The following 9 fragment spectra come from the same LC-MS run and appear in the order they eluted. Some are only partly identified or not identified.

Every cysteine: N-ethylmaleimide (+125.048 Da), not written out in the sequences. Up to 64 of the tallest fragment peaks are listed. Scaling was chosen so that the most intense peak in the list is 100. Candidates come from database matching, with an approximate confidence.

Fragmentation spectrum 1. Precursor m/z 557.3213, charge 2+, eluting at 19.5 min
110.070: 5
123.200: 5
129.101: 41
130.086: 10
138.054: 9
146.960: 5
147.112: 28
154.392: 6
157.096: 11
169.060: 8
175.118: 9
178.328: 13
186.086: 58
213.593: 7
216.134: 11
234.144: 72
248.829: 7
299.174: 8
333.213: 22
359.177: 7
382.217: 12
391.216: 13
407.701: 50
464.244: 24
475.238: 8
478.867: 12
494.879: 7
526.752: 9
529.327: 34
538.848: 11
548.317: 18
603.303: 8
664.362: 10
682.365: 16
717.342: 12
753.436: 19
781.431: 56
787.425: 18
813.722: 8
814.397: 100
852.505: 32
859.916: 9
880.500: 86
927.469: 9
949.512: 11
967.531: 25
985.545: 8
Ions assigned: nothing assigned
Peptide call: unassigned

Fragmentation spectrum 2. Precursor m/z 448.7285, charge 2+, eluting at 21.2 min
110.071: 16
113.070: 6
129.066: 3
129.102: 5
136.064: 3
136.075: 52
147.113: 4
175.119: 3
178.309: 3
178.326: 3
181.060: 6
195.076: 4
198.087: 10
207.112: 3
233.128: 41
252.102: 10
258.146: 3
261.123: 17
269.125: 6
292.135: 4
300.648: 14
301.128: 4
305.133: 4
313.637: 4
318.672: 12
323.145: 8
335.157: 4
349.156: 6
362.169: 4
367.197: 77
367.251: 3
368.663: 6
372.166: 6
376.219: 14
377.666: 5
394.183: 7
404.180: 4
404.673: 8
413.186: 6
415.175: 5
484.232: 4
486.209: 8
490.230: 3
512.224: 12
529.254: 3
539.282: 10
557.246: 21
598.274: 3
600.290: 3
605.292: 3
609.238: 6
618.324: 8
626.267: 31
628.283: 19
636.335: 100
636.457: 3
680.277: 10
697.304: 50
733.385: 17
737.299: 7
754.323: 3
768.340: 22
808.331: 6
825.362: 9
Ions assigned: 147.113 = y1 +K | 376.219 = y3 +TQ | 539.282 = y4 +Y | 636.335 = y5 +P | 318.672 = y5²⁺ | 733.385 = y6 +P | 367.197 = y6²⁺ | 261.123 = b2 +YP | 129.102 = y1-H2O | 258.146 = y2-NH3 | 618.324 = y5-H2O | 233.128 = a2 | 362.169 = int(PYT) | 490.230 = int(PYTQ) | 136.075 = immonium Y
Peptide call: YPPYTQK, 85%

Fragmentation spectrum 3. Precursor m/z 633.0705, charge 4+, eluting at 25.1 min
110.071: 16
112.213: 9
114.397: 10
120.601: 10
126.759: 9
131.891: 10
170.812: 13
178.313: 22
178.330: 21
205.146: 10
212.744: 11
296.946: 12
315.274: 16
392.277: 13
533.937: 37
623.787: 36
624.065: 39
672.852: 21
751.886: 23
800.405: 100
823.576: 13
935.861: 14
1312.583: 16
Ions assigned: 672.852 = y12²⁺ | 751.886 = y14²⁺ +SA | 800.405 = y15²⁺ +P | 533.937 = y15³⁺
Peptide call: NRTTSPATTPSASTQRPTSPVESR, 60%

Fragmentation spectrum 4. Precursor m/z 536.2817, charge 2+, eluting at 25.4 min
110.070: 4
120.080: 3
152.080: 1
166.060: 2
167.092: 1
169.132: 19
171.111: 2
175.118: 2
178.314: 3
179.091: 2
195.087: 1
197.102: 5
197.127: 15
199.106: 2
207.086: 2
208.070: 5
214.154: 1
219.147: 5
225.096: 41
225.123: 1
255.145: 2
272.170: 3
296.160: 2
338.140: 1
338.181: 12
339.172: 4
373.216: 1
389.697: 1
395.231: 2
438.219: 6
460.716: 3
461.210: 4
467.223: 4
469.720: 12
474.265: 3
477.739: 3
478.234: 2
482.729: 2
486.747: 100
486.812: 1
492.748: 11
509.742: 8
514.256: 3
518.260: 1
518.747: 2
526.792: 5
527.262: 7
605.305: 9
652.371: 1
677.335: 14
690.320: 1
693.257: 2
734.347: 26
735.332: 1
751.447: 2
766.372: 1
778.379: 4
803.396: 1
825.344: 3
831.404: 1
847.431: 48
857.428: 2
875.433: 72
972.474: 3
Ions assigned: 175.118 = y1 +R | 677.335 = y5 | 339.172 = y5²⁺ | 778.379 = y6 +T | 389.697 = y6²⁺ | 875.433 = y7 +P | 438.219 = y7²⁺ | 972.474 = y8 +P | 486.747 = y8²⁺ | 197.127 = b2 +VP | 395.231 = b4 +PT | 857.428 = y7-H2O | 477.739 = y8-H2O²⁺ | 478.234 = y8-NH3²⁺ | 474.265 = b5-H2O | 766.372 = b7-NH3 | 169.132 = a2 | 171.111 = int(PT-CO) | 199.106 = int(PT) | 296.160 = int(PPT)
Peptide call: VPPTPQYNR, 75%
Likely also present: SHLEMTTPR (2+, m/z 536.27): 225.096 = b2 | 272.170 = y2 | 338.181 = b3 | 373.216 = y3 | 467.223 = b4 | 605.305 = y5 | 734.347 = y6 | 847.431 = y7

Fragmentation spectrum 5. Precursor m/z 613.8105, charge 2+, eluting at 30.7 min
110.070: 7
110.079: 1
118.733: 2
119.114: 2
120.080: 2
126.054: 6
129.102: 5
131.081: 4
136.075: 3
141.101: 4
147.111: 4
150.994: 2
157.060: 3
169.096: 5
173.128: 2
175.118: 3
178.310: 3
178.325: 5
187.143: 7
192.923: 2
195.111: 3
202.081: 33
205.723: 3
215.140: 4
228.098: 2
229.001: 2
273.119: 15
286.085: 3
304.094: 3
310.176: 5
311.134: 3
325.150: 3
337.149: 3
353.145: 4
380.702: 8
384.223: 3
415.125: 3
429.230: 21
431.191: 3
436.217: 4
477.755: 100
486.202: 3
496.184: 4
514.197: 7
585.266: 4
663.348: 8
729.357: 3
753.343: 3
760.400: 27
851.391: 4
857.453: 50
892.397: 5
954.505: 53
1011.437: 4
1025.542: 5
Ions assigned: nothing assigned
Peptide call: unassigned

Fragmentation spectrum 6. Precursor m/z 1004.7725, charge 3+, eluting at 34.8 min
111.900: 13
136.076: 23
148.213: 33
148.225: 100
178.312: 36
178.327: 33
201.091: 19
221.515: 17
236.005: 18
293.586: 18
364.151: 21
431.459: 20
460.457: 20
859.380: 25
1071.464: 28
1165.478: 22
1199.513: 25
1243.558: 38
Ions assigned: 859.380 = y17²⁺ | 1243.558 = y24²⁺ | 201.091 = b2 +EA | 364.151 = b3 +Y | 1071.464 = y21-NH3²⁺ | 1199.513 = y23-NH3²⁺ | 136.076 = immonium Y
Peptide call: EAYYAQQQQANGASAGGHTESNWATSER, 60%

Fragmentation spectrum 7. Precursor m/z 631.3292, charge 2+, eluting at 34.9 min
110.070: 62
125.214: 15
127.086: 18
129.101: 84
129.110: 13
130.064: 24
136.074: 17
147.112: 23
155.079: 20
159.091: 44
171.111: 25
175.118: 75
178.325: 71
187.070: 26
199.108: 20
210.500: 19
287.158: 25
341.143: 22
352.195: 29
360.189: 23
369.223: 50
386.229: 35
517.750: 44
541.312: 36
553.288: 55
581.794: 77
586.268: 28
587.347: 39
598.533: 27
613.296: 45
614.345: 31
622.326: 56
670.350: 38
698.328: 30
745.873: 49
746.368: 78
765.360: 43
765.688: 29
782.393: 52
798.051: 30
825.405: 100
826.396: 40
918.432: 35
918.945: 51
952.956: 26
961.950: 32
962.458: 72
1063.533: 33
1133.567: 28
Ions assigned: nothing assigned
Peptide call: unknown

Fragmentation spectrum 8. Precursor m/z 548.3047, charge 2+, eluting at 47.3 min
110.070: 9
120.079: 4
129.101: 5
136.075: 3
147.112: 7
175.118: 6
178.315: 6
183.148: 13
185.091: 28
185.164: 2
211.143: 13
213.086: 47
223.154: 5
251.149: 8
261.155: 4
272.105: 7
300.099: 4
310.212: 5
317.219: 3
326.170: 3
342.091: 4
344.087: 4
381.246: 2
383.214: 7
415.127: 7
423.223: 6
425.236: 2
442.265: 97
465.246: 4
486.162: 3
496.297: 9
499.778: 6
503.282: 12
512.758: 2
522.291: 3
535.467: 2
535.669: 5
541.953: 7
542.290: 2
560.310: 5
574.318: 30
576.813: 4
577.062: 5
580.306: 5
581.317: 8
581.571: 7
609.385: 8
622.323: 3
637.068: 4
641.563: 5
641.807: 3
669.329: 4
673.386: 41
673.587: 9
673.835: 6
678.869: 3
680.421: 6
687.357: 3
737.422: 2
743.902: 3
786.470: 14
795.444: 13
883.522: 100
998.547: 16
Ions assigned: nothing assigned
Peptide call: no reliable match

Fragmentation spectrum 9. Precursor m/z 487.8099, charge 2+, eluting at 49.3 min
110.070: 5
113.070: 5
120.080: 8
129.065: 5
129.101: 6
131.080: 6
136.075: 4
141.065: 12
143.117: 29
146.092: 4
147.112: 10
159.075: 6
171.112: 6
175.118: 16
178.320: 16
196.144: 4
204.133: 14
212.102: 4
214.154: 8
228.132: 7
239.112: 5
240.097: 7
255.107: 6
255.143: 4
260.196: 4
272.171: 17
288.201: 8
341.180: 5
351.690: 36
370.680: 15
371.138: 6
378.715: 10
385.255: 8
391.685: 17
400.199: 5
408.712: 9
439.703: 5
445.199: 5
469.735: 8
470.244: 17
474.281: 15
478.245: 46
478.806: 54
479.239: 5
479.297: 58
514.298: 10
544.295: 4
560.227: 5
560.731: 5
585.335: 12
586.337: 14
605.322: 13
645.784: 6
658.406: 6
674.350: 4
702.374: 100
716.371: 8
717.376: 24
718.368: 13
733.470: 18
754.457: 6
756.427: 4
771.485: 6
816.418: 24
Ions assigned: 147.112 = y1 +K | 204.133 = y2 +G | 733.470 = y6 | 658.406 = b5 | 771.485 = b6 +I | 129.101 = y1-H2O | 754.457 = b6-NH3 | 214.154 = a2 | 478.806 = p-H2O²⁺ | 479.297 = p-NH3²⁺ | 120.080 = immonium F
Peptide call: QIFRLIGK, 55%

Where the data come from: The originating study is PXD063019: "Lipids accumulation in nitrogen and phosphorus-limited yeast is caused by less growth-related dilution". The study's record names Yarrowia lipolytica and Rhodotorula toruloides. Sample details: strain: IFO0880; material: cells; method: label-free data-dependent acquisition, Orbitrap Fusion Lumos. Digested with trypsin. Ions fragmented via HCD.